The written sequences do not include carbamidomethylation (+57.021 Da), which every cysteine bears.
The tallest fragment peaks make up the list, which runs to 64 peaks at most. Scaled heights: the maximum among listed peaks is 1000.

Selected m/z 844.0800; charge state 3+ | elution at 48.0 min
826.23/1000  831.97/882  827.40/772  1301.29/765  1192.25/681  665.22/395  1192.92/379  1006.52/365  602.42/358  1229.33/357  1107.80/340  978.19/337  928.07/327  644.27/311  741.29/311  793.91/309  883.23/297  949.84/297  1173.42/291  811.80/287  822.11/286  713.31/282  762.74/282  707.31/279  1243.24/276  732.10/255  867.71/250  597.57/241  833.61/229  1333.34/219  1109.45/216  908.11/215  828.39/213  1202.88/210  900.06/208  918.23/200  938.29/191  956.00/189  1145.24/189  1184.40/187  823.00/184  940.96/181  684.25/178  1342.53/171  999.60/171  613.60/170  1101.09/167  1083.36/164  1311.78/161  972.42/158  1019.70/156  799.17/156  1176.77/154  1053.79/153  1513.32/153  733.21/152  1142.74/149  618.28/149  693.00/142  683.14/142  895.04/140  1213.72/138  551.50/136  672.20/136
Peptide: STSNEIVDDALGVINSSYGM[Oxidation]GSAVK [strong]
Monoisotopic mass: 2529.1905 Da; Error: +10.9 ppm; Explained intensity: 21%; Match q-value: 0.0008; Measured neutral mass: 2529.218 Da; Order not shown by the fragments: S1-E5, V7-L11, G12-V13, I14-Y18, G19-S22
Fragment assignments: y7 at 665.22; y14^2+ at 693.00; y19^2+ at 949.84; y20^2+ at 1006.52; b22^2+ at 1107.80; b23^2+ at 1142.74; b11 at 1145.24; b24^2+ at 1192.25; y12 at 1229.33; b13 at 1301.29

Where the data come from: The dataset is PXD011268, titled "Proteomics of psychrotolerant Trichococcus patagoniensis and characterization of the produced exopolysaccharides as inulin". Organism(s): Trichococcus patagoniensis. Experimental condition: strain: DSM 18806T; material: cells; treatment: growth at 0 °C; extract: French press lysate, in-gel tryptic digest; fraction: gel slice b. Protease for the digest: trypsin. Data were collected with CID fragmentation on LTQ Orbitrap. Fragment m/z values are accurate only to about 0.5.